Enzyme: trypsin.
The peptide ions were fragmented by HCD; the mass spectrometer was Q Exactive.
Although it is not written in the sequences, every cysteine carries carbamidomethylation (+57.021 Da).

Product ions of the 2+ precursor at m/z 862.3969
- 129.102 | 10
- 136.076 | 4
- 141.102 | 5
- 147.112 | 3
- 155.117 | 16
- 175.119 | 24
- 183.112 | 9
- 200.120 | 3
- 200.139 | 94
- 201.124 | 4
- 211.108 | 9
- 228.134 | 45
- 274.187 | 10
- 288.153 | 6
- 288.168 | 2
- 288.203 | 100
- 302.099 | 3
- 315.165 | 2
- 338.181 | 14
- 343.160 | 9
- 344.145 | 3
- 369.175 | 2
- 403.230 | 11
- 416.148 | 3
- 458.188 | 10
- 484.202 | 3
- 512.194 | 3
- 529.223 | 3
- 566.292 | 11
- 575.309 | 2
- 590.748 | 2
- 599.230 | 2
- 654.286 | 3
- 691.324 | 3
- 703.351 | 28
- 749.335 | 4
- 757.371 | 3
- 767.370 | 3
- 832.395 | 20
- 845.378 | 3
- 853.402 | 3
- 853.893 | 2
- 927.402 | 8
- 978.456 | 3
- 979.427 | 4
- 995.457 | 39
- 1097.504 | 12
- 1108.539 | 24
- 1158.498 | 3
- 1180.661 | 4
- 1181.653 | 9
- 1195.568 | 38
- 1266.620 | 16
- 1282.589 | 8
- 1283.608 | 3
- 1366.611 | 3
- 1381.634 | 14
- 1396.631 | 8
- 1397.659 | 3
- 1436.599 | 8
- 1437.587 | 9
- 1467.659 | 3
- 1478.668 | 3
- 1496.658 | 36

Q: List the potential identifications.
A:
  NIDDASLYEHYDLR (0.99)

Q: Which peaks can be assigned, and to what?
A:
y1 +R	175.119
y2 +L	288.203
y3 +D	403.230
y4 +Y	566.292
y5 +H	703.351
y6 +E	832.395
y7 +Y	995.457
y8 +L	1108.539
y9 +S	1195.568
y10 +A	1266.620
y11 +D	1381.634
y11++	691.324
y12 +D	1496.658
b2 +NI	228.134
b3 +D	343.160
b4 +D	458.188
b5 +A	529.223
b10	1158.498
b12 +YD	1436.599
y12-H2O	1478.668
b2-NH3	211.108
b5-NH3	512.194
b6-NH3	599.230
a2	200.139
a3	315.165
parent-H2O++	853.402
parent-NH3++	853.893
int SL-H2O	183.112
int SL	201.124
int DDA	302.099
int IDD	344.145
imm. Y	136.076